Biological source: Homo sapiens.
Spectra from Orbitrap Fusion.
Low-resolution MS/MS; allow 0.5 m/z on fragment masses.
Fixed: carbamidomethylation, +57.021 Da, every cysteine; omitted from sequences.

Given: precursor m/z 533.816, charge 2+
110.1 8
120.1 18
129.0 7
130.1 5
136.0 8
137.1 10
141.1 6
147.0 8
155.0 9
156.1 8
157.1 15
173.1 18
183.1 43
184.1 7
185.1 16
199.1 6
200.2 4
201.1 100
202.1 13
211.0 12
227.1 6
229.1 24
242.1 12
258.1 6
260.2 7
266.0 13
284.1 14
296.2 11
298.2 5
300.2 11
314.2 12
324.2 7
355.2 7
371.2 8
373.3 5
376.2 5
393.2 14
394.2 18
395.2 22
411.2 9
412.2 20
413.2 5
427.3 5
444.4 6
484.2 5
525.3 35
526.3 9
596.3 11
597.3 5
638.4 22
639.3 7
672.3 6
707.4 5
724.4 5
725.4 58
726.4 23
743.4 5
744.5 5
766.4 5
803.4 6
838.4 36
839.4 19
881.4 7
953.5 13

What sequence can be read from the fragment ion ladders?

From precursor m/z 533.816 and charge 2+, the neutral mass comes to 1065.617 Da.

With water plus a proton (19.018) as the starting point, the y ladder from the C-terminus reads:
y ion 155.0: +136.0 = residues left unassigned
y ion 284.1: +129.1 = E
y ion 412.2: +128.1 = K/Q
y ion 525.3: +113.1 = L/I
y ion 638.4: +113.1 = L/I
y ion 725.4: +87.0 = S
y ion 838.4: +113.0 = L/I
From the final y ion to the whole peptide (MH+): 228.2 = maybe D + L/I, or E + V, or M + P, or N + N; order not shown

The steps fix <228.2>LSLL(K/Q)E<136.0>, where a mass stands for residues that they leave open. Leu and Ile weigh the same, so both are written L.

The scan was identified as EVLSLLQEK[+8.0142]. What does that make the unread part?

Gap 228.2 -> EV (228.111)
Gap 136.0 -> K[+8.0142] (136.109)
The whole peptide comes to 1065.616 Da, against 1065.617 measured.

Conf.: 99%
Assignments: 137.1 y1-H2O, 155.0 y1, 201.1 a2, 211.0 b2-H2O, 229.1 b2, 266.0 y2-H2O, 284.1 y2, 314.2 a3, 324.2 b3-H2O, 394.2 y3-H2O, 395.2 y3-NH3, 411.2 b4-H2O, 412.2 y3, 413.2 y3 M+1, 525.3 y4, 526.3 y4 M+1, 638.4 y5, 639.3 y5 M+1, 707.4 y6-H2O, 725.4 y6, 726.4 y6 M+1, 766.4 b7-NH3, 838.4 y7, 839.4 y7 M+1